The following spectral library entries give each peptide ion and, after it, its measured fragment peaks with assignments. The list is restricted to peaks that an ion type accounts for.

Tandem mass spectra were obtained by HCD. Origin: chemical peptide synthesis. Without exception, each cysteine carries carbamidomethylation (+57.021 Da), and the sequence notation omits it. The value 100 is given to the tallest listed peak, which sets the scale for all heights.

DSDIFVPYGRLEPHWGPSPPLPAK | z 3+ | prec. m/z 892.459
m=129.102 i=8 y1-H2O+,
m=147.113 i=11 y1+,
m=185.056 i=6 b2-H2O+,
m=201.123 i=8 y2-NH3+,
m=218.150 i=7 y2+,
m=235.119 i=10 int PH,
m=261.160 i=5 int IF,
m=300.083 i=26 b3-H2O+,
m=308.196 i=6 int PPL,
m=315.202 i=56 y3+,
m=318.093 i=65 b3+,
m=403.182 i=24 a4+,
m=431.177 i=44 b4+,
m=560.235 i=6 b5-H2O+,
m=578.245 i=32 b5+,
m=622.392 i=32 y6+,
m=642.349 i=12 y12++,
m=677.313 i=10 b6+,
m=716.372 i=14 int PYGRLE,
m=806.477 i=11 y8+,
m=813.900 i=6 b14++,
m=863.499 i=31 y9+,
m=951.498 i=9 y17++,
m=991.027 i=5 y18-H2O++,
m=991.521 i=9 y18-NH3++,
m=1000.032 i=100 y18++,
m=1049.570 i=40 y10+,
m=1123.106 i=28 y20++,
m=1283.687 i=10 y12+,
m=1392.678 i=14 b12+
Certainty: 99%